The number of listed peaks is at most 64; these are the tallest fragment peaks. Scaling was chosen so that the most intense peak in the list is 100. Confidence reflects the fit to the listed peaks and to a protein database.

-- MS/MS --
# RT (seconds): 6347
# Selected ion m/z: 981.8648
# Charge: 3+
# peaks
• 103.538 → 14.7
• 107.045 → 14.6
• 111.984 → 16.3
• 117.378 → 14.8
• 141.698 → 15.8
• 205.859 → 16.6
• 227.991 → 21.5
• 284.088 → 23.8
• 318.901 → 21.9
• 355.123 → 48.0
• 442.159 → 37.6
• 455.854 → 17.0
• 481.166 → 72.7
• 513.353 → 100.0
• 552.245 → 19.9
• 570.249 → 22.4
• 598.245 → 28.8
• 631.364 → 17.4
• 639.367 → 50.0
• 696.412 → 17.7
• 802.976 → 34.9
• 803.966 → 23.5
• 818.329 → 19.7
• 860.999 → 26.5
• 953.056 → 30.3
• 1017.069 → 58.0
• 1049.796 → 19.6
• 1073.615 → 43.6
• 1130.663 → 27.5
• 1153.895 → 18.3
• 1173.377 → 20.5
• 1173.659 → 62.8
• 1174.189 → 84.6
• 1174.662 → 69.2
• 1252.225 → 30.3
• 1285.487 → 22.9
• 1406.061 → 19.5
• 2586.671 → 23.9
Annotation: y(4) 513.353, y(11)^2 639.367, y(14)^2 802.976, y(18)^2 1017.069, y(19)^2 1073.615, y(21)^2 1173.659, b(3) 284.088, b(4) 355.123, b(5) 442.159, b(7) 598.245, b(6)-H2O 481.166, a(7) 570.249
Peptide call: EGN(-nh3)ASGVSLLEALDTILPPTRPTDKPLR - long shot
Observed mass: 2942.573 Da

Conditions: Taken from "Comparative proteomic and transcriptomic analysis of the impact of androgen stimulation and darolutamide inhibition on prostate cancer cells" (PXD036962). Species sampled: Homo sapiens. Recorded for this sample: strain: VCaP; material: prostate cancer cell line. Enzymatic digestion was performed using trypsin. Acquired on Q Exactive Plus with HCD.